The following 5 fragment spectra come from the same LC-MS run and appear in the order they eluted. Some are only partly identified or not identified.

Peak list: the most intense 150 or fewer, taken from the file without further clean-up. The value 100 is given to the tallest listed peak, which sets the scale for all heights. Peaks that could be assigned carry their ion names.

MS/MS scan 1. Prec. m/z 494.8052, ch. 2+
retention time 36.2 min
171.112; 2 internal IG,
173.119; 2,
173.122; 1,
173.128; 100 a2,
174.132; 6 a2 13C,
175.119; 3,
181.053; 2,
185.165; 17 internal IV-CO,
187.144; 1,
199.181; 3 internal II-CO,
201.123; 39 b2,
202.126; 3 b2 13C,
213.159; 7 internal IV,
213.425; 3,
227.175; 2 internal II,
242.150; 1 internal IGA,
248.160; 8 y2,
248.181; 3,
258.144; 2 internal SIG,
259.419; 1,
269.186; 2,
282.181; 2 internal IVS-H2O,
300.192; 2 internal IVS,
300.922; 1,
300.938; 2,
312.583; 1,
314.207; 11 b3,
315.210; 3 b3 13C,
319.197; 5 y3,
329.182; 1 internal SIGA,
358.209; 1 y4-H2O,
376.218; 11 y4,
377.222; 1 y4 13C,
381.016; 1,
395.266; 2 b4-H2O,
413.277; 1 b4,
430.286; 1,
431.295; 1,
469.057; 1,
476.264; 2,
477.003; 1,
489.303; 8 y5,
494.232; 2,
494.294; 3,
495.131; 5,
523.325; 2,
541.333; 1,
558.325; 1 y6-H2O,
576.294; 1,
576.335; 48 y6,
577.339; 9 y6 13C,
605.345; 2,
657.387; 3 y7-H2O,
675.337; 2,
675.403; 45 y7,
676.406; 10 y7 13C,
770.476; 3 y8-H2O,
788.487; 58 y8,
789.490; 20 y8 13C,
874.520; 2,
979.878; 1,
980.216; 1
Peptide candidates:
1. SIIVSIGATK - very strong, 98%
Explained intensity: 89%; Cleavages seen: 7 of 9

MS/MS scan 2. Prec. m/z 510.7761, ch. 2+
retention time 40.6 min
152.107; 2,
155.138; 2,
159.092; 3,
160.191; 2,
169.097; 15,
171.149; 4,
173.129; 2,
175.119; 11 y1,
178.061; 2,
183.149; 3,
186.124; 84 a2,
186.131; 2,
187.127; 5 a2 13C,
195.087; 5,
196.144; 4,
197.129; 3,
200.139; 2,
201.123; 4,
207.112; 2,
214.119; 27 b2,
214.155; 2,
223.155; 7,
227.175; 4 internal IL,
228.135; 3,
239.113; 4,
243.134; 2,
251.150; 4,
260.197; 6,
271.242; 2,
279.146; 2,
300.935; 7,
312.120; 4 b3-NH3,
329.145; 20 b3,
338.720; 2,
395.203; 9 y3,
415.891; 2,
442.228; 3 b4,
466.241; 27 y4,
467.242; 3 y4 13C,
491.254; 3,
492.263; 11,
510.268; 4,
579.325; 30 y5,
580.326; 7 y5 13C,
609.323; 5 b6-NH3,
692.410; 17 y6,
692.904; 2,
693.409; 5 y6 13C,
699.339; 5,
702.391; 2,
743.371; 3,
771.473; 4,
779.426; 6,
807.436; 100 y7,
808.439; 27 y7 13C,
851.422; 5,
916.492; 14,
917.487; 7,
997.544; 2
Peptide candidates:
1. NVDILAGYR - strong, 95%
Explained intensity: 70%; Cleavages seen: 6 of 8

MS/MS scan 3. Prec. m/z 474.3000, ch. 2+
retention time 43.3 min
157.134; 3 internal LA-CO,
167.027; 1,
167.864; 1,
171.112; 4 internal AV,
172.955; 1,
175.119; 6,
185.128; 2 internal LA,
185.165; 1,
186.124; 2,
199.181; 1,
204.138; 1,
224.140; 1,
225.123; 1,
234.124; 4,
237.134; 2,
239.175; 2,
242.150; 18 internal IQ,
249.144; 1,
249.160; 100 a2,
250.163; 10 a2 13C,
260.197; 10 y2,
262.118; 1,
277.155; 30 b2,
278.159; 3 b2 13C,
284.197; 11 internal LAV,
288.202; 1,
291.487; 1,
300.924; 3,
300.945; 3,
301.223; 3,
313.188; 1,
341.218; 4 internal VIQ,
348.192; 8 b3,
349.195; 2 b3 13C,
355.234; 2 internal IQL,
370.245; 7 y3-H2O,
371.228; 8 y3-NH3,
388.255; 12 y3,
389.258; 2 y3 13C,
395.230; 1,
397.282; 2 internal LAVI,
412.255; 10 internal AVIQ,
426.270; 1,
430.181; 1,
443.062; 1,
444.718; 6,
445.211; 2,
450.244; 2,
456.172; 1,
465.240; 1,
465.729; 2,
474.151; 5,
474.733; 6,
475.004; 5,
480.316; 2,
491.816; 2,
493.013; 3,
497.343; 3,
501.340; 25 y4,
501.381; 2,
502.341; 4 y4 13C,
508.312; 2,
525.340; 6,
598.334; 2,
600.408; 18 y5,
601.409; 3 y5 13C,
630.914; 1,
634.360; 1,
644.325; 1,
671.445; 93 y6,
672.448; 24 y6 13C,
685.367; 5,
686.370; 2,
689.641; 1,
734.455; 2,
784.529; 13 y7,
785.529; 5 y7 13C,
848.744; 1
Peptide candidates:
1. YLAVIQLK - strong, 95%
Explained intensity: 79%; Cleavages seen: 6 of 7

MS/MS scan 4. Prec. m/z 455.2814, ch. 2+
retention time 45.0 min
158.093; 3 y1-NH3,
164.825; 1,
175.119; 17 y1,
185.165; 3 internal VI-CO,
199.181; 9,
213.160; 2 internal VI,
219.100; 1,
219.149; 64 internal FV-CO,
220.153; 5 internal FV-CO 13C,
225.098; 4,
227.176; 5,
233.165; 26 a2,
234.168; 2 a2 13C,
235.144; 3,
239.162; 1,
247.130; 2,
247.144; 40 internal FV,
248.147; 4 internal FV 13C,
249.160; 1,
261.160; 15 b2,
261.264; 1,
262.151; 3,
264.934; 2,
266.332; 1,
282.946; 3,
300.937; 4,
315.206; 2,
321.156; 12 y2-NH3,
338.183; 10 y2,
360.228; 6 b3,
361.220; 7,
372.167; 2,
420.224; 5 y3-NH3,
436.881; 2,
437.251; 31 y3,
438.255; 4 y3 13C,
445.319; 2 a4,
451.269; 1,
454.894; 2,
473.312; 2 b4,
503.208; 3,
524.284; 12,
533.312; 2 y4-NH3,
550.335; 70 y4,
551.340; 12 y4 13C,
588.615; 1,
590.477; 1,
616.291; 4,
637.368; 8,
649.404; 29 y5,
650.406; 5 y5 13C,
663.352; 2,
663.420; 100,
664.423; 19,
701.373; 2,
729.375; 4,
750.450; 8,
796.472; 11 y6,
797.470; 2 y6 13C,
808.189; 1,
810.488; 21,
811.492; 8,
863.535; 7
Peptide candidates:
1. IFVIVYR - weak, 40%
2. VFIIVYR - very weak, 25%
3. VFLIVYR - very weak, 25%
Probable second peptide in the scan: MFSHILIYVSR/3 at m/z 455.92, with y2 262.151, y3 361.220, b4 503.208, y4 524.284, b5 616.291, y5 637.368, b6 729.375, y6 750.450, y7 863.535

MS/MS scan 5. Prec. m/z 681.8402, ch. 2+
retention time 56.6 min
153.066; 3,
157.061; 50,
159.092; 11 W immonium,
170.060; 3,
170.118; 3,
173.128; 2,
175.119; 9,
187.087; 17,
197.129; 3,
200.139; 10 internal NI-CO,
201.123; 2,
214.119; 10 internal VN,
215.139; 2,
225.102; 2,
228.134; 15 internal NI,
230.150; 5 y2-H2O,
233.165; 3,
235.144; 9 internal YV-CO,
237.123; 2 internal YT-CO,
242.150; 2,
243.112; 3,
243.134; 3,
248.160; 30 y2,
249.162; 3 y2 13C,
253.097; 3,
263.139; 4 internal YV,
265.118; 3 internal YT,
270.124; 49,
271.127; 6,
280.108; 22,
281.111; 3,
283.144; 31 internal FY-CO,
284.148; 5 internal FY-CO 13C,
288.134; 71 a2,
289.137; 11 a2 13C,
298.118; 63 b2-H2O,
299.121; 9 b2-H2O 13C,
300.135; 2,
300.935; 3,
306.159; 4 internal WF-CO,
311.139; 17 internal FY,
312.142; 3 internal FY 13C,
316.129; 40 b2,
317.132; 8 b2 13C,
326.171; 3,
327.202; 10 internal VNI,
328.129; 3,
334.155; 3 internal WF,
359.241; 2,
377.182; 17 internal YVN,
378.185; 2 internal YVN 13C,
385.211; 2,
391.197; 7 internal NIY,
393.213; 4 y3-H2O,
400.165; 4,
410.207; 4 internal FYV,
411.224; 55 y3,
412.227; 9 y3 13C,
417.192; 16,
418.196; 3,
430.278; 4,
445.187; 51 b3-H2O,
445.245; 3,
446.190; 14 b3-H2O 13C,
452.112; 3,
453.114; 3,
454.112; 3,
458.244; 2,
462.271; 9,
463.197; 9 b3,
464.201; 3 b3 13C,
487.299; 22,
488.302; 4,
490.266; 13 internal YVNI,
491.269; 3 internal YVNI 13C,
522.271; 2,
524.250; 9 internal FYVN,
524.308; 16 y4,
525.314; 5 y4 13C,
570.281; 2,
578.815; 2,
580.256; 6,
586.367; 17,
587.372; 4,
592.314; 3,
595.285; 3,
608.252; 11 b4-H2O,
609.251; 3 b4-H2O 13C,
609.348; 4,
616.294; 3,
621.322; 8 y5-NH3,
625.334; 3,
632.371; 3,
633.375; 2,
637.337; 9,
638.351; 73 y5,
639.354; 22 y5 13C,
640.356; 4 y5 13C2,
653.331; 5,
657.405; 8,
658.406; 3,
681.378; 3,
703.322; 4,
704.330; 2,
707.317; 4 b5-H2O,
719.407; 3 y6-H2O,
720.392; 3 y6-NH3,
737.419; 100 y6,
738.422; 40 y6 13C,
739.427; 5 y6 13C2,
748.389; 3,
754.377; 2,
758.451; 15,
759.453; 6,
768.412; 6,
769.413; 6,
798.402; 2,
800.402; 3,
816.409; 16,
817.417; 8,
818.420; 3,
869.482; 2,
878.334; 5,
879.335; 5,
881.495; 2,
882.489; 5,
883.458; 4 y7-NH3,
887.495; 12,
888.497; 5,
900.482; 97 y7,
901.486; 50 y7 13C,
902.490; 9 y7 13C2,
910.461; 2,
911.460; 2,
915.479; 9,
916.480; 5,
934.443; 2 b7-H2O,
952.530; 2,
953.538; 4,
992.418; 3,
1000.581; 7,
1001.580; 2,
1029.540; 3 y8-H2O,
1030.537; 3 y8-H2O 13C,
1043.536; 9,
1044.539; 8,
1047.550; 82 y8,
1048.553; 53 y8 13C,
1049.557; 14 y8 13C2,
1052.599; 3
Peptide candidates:
1. EWFYVNIYTK - very strong, 99%
Explained intensity: 69%; Cleavages seen: 7 of 9

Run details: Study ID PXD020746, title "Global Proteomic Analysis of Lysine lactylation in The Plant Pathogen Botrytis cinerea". Proteome-wide survey of lysine lactylation in the necrotrophic plant pathogen Botrytis cinerea. Mycelial proteins from a pooled set of cultures were digested, lactylated peptides were enriched with a pan anti-lactyllysine antibody and identified by LC-MS/MS; there is no comparison between conditions. Mycelia grown in YEPD, lysed in urea buffer, TCA/acetone precipitated, trypsin digested, high-pH reverse-phase fractionated, anti-lactyllysine immunoaffinity enriched; nanoLC C18 reversed-phase, Q Exactive Orbitrap data-dependent MS/MS. Sample details: organism: Botrytis cinerea; strain: B05.10; material: mycelium; genotype: wild type; medium: YEPD; extract: anti-lactyllysine enriched tryptic peptides. Protease: trypsin. Recorded with HCD fragmentation (instrument: Q Exactive HF).